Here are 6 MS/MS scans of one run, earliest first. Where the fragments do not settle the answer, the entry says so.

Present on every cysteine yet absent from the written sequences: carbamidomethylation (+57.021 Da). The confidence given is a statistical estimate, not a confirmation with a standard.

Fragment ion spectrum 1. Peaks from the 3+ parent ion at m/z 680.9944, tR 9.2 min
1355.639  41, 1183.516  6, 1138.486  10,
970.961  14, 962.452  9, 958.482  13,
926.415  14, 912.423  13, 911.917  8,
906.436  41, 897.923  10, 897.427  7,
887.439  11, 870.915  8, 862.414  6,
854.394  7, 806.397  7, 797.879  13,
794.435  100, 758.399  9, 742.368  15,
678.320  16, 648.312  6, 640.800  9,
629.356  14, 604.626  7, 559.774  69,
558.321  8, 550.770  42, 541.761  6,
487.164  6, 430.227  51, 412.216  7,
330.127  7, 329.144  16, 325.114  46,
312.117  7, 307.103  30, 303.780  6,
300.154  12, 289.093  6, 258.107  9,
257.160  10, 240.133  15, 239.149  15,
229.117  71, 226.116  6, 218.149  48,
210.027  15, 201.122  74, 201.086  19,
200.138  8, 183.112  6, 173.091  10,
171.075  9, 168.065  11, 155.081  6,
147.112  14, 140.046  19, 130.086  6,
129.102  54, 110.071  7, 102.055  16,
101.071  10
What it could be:
- VEAEQKPNGEAEEAKPDAK selected as M+1 90%
Chemical formula: C85H138N24O34 | Neutral mass: 2039.961 Da (M+1 peak)
Fragment ions:
101.07 immonium Q
102.06 immonium E
129.10 y1-H2O
130.09 y1-NH3
147.11 y1
173.09 int EA-CO
200.14 y2-H2O
201.09 int EA
201.12 a2
218.15 y2
229.12 b2
257.16 int QK
258.11 int EQ
300.15 b3
312.12 int EAE-H2O
329.14 int AEQ
330.13 int EAE
412.22 y4-H2O
430.23 y4
541.76 b10²⁺
558.32 y5
604.63 y17³⁺
629.36 y6
678.32 y13²⁺
742.37 y14²⁺
758.40 y7
797.88 y15-NH3²⁺
806.40 y15²⁺
870.92 y16²⁺
887.44 y8
897.43 y17-H2O²⁺
897.92 y17-NH3²⁺
906.44 y17²⁺
911.92 b17²⁺
912.42 b17²⁺ iso1
958.48 y9
962.45 y18-NH3²⁺
970.96 y18²⁺
1355.64 y13

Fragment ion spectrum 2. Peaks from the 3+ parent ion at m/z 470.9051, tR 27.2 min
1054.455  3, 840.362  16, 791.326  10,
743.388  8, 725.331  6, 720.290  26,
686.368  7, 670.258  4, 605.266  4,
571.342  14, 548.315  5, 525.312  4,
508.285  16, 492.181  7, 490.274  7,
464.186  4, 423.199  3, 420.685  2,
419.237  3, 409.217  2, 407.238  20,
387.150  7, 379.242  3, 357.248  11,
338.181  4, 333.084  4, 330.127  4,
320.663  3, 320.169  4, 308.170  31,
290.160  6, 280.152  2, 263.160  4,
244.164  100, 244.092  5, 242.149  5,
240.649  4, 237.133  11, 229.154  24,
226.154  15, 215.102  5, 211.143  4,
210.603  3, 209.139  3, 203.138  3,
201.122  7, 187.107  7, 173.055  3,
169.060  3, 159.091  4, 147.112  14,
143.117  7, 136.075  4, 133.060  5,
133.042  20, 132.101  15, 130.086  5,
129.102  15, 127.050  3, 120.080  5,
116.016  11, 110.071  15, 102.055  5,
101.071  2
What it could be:
- AVHVTCGDVDIPK 99%
Chemical formula: C60H99N17O20S | Precursor error: -2.7 ppm | Neutral mass: 1409.693 Da
Fragment ions:
110.07 immonium H
129.10 y1-H2O
130.09 y1-NH3
133.04 immonium C(cam)
143.12 a2
147.11 y1
173.06 int GD
187.11 int DV-CO
201.12 int VT
209.14 int VH-CO
211.14 int IP
215.10 int DV
226.15 y2-H2O
237.13 int VH
244.16 y2
290.16 b3-H2O
308.17 b3
320.17 int HVT-H2O
330.13 int DVD
333.08 int CGD
338.18 int HVT
357.25 y3
379.24 a4
387.15 int GDVD
407.24 b4
420.69 b8²⁺
490.27 b5-H2O
508.29 b5
571.34 y5
686.37 y6
725.33 b7
743.39 y7
840.36 b8
1054.46 b10

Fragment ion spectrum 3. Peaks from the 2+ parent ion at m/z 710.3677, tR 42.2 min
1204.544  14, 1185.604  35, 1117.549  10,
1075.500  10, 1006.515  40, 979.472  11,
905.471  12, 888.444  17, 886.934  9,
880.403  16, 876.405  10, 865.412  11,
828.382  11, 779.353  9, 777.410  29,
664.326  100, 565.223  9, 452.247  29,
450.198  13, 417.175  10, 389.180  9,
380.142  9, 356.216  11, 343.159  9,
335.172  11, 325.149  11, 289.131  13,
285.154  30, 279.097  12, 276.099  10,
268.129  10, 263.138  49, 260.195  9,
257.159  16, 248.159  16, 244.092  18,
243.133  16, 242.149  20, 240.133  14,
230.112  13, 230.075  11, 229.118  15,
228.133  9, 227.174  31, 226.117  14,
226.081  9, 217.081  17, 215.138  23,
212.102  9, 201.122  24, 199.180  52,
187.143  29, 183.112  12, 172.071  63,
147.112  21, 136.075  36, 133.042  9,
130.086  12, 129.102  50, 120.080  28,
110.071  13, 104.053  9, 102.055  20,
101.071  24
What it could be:
- GNLQTQLPDGFTK selected as M+1 99%
Chemical formula: C62H99N17O21 | Neutral mass: 1418.721 Da (M+1 peak)
Fragment ions:
101.07 immonium Q
120.08 immonium F
129.10 y1-H2O
130.09 y1-NH3
147.11 y1
172.07 b2
248.16 y2
257.16 a3
268.13 b3-NH3
285.15 b3
417.18 int PDGF
452.25 y4
664.33 y6
777.41 y7
888.44 y8-NH3
905.47 y8
1006.52 y9
1117.55 y10-NH3

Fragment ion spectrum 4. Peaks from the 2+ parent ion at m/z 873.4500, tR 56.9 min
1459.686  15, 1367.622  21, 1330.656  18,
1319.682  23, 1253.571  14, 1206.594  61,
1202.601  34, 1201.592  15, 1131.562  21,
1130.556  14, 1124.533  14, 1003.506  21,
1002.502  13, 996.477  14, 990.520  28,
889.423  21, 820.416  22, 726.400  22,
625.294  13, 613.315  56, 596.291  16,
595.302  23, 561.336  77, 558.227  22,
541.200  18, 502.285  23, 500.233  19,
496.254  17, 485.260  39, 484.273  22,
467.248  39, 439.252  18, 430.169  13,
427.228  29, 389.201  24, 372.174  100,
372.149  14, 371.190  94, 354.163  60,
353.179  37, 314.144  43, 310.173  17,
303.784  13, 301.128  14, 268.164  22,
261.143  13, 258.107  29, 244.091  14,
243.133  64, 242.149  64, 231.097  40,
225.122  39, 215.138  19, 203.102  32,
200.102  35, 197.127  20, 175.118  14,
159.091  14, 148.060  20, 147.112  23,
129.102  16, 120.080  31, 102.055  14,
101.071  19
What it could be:
- ATIEQAQIELDELDR selected as M+2 55%
- ATIEQ[+0.9840]AQIELDELDR selected as M+1 15%
- QIEEIVSNDDIVVDR selected as M+2 5%
Neutral mass: 1744.885 Da (M+2 peak)
Fragment ions under the best match:
101.07 immonium Q
102.06 immonium E
175.12 y1
268.16 b3-H2O
596.29 b6-H2O
889.42 y7
1002.50 y8
1003.51 y8 iso1
1130.56 y9
1131.56 y9 iso1
1201.59 y10
1202.60 y10 iso1

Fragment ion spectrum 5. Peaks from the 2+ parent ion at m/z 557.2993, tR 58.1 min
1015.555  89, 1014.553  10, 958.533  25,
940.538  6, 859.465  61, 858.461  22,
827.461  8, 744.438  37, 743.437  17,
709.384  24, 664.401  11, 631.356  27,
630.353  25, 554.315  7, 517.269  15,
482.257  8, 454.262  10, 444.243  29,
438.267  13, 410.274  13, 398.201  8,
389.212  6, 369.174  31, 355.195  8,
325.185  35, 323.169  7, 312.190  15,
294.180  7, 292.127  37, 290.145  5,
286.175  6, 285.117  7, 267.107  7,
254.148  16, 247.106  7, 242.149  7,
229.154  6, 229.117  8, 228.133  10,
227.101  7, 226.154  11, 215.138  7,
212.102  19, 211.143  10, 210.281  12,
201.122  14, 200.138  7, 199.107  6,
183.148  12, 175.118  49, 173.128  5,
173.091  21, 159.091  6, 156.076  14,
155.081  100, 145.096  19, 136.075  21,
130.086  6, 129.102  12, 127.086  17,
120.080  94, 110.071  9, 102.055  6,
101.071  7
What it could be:
- SGFLPTIIEH 80%
Neutral mass: 1112.584 Da
Fragment ions:
102.06 immonium E
110.07 immonium H
120.08 immonium F
156.08 y1
267.11 y2-H2O
285.12 y2
292.13 b3
355.20 y6²⁺
398.20 y3
709.38 y6

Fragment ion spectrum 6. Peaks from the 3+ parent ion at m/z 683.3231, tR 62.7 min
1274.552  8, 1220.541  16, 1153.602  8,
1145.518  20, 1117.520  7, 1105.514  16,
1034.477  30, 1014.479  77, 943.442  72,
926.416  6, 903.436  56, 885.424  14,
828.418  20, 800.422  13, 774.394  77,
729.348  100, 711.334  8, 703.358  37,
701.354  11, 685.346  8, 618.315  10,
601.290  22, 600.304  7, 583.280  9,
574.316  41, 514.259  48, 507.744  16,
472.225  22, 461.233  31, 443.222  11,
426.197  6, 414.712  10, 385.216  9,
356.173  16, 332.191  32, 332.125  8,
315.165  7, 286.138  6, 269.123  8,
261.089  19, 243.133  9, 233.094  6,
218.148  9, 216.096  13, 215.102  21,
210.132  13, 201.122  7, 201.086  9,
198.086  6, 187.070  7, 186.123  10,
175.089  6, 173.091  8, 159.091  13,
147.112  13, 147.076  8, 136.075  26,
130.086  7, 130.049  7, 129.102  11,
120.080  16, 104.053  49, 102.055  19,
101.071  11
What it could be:
- RDLESQVDAMEAELENAK 99%
Chemical formula: C83H138N24O34S | Precursor error: -2.6 ppm | Neutral mass: 2046.947 Da
Fragment ions:
101.07 immonium Q
102.06 immonium E
104.05 immonium M
129.10 y1-H2O
130.09 y1-NH3
147.11 y1
173.09 int EA-CO
187.07 int DA
198.09 int SQ-H2O
201.09 int EA
201.12 y2-NH3
215.10 int VD
216.10 int SQ
218.15 y2
233.09 int ME-CO
243.13 int LE
261.09 int ME
286.14 int VDA
315.17 y3-NH3
332.13 int AME
332.19 y3
356.17 b6-H2O²⁺
385.22 b3
414.71 b7²⁺
443.22 y4-H2O
461.23 y4
472.23 b8²⁺
507.74 b9²⁺
514.26 b4
574.32 y5
583.28 b5-H2O
601.29 b5
685.35 y6-H2O
701.35 a6
703.36 y6
711.33 b6-H2O
729.35 b6
774.39 y7
800.42 a7
828.42 b7
885.42 y8-H2O
903.44 y8
926.42 b8-NH3
943.44 b8
1014.48 b9
1034.48 y9
1105.51 y10
1117.52 a10
1145.52 b10
1220.54 y11
1274.55 b11

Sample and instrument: The sample is from Actinia fragacea. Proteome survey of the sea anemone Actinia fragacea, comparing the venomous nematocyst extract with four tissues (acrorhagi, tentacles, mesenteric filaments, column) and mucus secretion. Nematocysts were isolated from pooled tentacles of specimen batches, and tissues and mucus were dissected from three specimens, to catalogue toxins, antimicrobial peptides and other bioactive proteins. The sample: extract: SDT buffer protein extract, trypsin digest. Proteolytic enzyme: trypsin. Instrument and fragmentation method: Q Exactive HF, HCD.